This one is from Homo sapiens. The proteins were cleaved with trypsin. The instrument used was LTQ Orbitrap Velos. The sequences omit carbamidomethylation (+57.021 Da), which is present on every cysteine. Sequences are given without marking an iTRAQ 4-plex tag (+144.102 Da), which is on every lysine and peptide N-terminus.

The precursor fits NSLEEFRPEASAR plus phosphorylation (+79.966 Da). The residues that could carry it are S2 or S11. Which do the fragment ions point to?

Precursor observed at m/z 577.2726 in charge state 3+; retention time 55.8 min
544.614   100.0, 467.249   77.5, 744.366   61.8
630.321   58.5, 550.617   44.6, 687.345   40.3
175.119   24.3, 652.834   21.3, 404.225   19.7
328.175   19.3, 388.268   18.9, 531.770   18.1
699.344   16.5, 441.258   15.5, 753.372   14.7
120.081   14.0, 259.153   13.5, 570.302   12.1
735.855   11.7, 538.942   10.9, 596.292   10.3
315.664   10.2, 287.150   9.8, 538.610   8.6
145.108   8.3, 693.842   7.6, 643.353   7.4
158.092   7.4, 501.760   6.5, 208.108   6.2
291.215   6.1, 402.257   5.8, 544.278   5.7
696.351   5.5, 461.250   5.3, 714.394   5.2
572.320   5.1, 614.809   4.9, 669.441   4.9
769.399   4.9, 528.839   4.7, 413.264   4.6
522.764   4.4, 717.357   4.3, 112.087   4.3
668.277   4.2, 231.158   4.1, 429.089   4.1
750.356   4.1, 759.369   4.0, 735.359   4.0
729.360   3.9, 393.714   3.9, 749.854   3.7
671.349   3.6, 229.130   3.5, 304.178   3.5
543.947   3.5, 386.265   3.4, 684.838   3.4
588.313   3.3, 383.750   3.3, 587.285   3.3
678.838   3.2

The modification sits at S2, so the peptide is NS[+79.9663]LEEFRPEASAR. The fragment evidence, y8^2 at 467.249, y6 at 630.321 and y11^2 at 652.834, agrees with S2 but not with S11.

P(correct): 0.99
Interpreted peaks: 112.087: immonium R-NH3, 120.081: immonium F, 145.108: intact tag, 158.092: y1-NH3, 175.119: y1, 229.130: y2-NH3, 231.158: a1, 259.153: b1, 304.178: FR internal, 315.664: y6^2, 328.175: b2-H3PO4, 393.714: y7^2, 404.225: y4, 441.258: b3-H3PO4, 467.249: y8^2, 501.760: b7-H3PO4^2, 522.764: y9-H2O^2, 531.770: y9^2, 544.614: p-H3PO4^3, 570.302: b4-H3PO4, 587.285: y10-H2O^2, 596.292: y10^2, 614.809: b9-H3PO4^2, 630.321: y6, 652.834: y11^2, 668.277: b4, 687.345: y12-H3PO4^2, 693.842: b11-H3PO4^2, 699.344: b5-H3PO4, 729.360: b12-H3PO4^2, 769.399: y7-NH3